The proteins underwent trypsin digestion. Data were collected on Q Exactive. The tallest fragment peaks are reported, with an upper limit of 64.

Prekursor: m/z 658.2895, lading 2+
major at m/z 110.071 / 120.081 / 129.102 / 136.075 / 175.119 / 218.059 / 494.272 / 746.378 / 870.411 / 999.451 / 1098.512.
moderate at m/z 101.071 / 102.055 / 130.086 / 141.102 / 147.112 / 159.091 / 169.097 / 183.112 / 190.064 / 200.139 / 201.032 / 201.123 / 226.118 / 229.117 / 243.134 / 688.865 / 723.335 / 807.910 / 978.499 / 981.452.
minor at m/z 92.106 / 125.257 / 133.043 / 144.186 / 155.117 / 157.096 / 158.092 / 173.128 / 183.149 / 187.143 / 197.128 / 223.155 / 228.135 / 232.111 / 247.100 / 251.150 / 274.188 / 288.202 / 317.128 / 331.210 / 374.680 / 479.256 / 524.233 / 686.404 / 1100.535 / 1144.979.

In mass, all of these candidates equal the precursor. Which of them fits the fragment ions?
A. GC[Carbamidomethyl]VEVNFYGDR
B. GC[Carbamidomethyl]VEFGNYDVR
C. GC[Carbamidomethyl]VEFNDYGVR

(C)
b and y ion matches: 6 for A, 8 for B and 10 for C.

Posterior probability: 0.99
Explained peaks:
y1	175.119
y2	274.188
y3	331.210
y4	494.272
y6	723.335
y7	870.411
y8	999.451
y9	1098.512
b2	218.059
b3	317.128
y1-NH3	158.092
a2	190.064
int GV-CO	129.102
int GV	157.096
int VE-CO	201.123
int VE	229.117
imm E	102.055
imm F	120.081
imm C(cam)	133.043
imm Y	136.075